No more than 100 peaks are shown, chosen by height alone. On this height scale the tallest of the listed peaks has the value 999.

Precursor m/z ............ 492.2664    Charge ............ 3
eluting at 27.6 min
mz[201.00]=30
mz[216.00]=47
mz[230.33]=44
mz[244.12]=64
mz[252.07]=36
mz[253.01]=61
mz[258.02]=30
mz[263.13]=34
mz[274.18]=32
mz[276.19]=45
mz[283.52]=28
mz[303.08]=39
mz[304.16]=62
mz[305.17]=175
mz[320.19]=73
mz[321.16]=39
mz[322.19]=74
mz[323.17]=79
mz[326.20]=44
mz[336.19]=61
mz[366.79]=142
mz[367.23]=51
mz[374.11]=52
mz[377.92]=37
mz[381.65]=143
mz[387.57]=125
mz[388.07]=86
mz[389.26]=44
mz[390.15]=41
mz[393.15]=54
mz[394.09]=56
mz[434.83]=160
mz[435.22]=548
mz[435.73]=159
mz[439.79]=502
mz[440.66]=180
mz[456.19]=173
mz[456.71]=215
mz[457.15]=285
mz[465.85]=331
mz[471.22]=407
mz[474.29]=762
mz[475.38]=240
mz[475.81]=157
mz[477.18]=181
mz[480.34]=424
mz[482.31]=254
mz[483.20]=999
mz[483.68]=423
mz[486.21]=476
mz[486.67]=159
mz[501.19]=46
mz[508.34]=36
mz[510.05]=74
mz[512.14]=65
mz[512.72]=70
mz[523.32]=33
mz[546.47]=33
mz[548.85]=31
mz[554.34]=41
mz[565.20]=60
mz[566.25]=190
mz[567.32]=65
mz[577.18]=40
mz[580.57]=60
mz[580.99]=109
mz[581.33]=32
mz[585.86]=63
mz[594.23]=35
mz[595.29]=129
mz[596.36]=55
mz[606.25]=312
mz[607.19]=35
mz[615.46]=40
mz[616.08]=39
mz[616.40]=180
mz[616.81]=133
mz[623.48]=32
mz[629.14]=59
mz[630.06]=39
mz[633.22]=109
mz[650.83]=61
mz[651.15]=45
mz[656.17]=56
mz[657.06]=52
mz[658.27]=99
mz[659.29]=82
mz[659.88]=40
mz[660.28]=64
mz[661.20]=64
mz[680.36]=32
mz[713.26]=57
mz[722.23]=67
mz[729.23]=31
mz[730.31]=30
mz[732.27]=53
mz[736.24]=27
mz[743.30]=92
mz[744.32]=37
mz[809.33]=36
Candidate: [+304.2071]-ADDHHIAHVR
Match confidence: low
Runners-up: [+304.2071]-ATM[+15.9949]ERMLFR (very low)
Another sequence also explains some of the peaks.
Observed mass: 1473.777 Da
Ion assignments, assuming the first:
435.22 y7++
486.21 p-H2O+++
606.25 b3+
482.31 y4+
366.79 y6++
595.29 y5+
743.30 b4+
596.36 y5+ isotope
744.32 b4+ isotope
607.19 b3+ isotope
274.18 y2+

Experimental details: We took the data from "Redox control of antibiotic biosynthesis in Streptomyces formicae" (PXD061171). The sample comes from Streptomyces formicae. The sample: material: whole-cell biomass; medium: SFM agar; time: 5 days growth. The protein sample was treated with trypsin for digestion. For these measurements the instrument was Orbitrap Eclipse and fragmentation was done by CID. Fragment masses are of low resolution, good to about 0.5 m/z.